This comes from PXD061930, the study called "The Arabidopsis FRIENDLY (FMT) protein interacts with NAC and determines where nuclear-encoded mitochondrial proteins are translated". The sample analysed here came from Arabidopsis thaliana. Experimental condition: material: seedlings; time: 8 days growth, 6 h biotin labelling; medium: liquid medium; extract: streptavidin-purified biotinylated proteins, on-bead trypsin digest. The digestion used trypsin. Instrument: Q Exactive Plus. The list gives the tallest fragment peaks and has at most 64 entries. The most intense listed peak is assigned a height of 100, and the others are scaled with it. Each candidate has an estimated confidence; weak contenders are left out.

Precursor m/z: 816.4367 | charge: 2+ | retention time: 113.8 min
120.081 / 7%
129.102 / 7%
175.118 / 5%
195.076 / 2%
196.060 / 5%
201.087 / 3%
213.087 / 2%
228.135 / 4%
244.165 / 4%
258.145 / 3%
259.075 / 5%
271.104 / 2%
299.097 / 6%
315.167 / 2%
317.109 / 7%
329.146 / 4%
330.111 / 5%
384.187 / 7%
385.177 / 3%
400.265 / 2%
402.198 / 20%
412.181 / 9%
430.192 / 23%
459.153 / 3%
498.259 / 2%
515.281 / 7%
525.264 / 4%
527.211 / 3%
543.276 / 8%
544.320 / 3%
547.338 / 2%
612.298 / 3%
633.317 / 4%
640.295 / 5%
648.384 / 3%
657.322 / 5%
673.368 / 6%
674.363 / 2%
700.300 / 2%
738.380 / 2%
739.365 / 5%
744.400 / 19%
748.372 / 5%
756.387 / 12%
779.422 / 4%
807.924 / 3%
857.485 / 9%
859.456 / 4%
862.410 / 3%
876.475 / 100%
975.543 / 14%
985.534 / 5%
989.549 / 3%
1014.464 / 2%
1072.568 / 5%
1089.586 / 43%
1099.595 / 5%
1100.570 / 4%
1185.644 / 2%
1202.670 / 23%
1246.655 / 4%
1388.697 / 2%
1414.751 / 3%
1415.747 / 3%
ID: N[Deamidated]GSGLINVPMTFRPK (90%)
Mods: deamidation on N1
Precursor mass error: +5.3 ppm
Matched intensity: 72%
Bond coverage: 10 of 14
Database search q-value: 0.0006
Precursor neutral mass: 1630.859 Da
Peaks accounted for: 120.081 = Imm-F, 129.102 = y1-H2O, 228.135 = internal IN, 244.165 = y2, 258.145 = internal SGL, 299.097 = b4-H2O, 315.167 = internal GSGL, 317.109 = b4, 400.265 = y3, 402.198 = a5, 412.181 = b5-H2O, 430.192 = b5, 515.281 = a6, 525.264 = b6-H2O, 543.276 = b6, 547.338 = y4, 633.317 = internal PMTFR, 640.295 = b7-NH3, 648.384 = y5, 657.322 = b7, 738.380 = b8-H2O, 739.365 = b8-NH3, 756.387 = b8, 779.422 = y6, 807.924 = prec-NH3++, 859.456 = y7-NH3, 876.475 = y7, 975.543 = y8, 1072.568 = y9-NH3, 1089.586 = y9, 1185.644 = y10-NH3, 1202.670 = y10, 1388.697 = b13